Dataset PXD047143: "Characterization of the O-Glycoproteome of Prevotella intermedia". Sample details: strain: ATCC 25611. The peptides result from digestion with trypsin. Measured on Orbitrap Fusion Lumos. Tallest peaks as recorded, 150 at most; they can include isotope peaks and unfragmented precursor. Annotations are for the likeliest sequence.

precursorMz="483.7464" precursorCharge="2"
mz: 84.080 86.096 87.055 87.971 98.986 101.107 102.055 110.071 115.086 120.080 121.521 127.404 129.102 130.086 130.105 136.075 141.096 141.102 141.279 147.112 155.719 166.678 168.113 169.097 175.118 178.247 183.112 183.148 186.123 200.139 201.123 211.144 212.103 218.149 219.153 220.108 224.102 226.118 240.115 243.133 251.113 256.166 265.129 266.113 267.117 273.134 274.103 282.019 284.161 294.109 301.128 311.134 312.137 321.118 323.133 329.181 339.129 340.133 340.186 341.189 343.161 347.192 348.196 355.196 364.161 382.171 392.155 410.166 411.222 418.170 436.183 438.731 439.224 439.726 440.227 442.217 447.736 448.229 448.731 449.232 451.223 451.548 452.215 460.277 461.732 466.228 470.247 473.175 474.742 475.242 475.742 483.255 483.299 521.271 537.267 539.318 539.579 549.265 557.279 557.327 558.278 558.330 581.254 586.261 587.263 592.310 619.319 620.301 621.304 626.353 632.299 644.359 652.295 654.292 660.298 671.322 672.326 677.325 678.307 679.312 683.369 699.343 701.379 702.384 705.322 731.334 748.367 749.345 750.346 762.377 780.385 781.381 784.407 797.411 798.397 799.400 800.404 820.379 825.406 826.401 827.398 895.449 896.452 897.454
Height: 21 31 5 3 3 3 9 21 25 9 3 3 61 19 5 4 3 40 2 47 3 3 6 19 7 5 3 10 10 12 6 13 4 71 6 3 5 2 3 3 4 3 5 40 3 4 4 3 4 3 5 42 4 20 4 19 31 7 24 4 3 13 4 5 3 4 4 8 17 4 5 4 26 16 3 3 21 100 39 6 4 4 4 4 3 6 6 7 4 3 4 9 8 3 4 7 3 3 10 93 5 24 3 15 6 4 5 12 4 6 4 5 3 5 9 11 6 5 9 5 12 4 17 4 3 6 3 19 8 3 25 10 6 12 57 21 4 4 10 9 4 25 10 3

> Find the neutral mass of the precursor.
In daltons, 965.478, from (m/z − 1.00728) × 2.

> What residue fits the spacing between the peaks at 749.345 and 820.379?
Peak-to-peak difference 71.034; matches alanine (A), residue mass 71.037.

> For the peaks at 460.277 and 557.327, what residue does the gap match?
Peak-to-peak difference 97.050; matches proline (P), residue mass 97.053.

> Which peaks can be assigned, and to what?
147.11 [y1+ +K], 218.15 [y2+ +A], 347.19 [y3+ +E], 460.28 [y4+ +L], 557.33 [y5+ +P], 644.36 [y6+ +S], 701.38 [y7+ +G], 798.40 [y8+ +D(-18.01)], 895.45 [y9+ +P], 448.23 [y9++], 169.10 [b2+ +AP], 266.11 [b3+ +D(-18.01)], 323.13 [b4+ +G], 410.17 [b5+ +S], 620.30 [b7+ +PL], 749.35 [b8+ +E], 820.38 [b9+ +A], 129.10 [y1-H2O+], 130.09 [y1-NH3+], 200.14 [y2-H2O+], 201.12 [y2-NH3+], 329.18 [y3-H2O+], 539.32 [y5-H2O+], 626.35 [y6-H2O+], 683.37 [y7-H2O+], 780.39 [y8-H2O+], 439.22 [y9-H2O++], 392.16 [b5-H2O+], 731.33 [b8-H2O+], 141.10 [a2+], 382.17 [a5+], 592.31 [a7+], 474.74 [prec-H2O++], 183.15 [int PL-CO], 211.14 [int PL], 243.13 [int LE], 339.13 [int PD(-18.01)GS], 340.19 [int PLE], 355.20 [int GSPL], 411.22 [int PLEA], 436.18 [int PD(-18.01)GSP], 549.27 [int PD(-18.01)GSPL], 84.08 [imm(K-NH3)], 86.10 [imm(L/I)], 101.11 [imm(K)], 102.06 [imm(E)], 130.11 [y1-H2O+ 13C], 219.15 [y2+ 13C], 267.12 [b3+ 13C], 340.13 [int PD(-18.01)GS 13C], 341.19 [int PLE 13C], 348.20 [y3+ 13C], 439.73 [y9-H2O++ 13C], 440.23 [y9-H2O++ 13C2], 448.73 [y9++ 13C], 449.23 [y9++ 13C2], 475.24 [prec-H2O++ 13C], 475.74 [prec-H2O++ 13C2], 558.33 [y5+ 13C], 621.30 [b7+ 13C], 702.38 [y7+ 13C], 750.35 [b8+ 13C], 799.40 [y8+ 13C], 800.40 [y8+ 13C2], 896.45 [y9+ 13C], 897.45 [y9+ 13C2]

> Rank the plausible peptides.
APD(-18.01)GSPLEAK (prob. 0.90)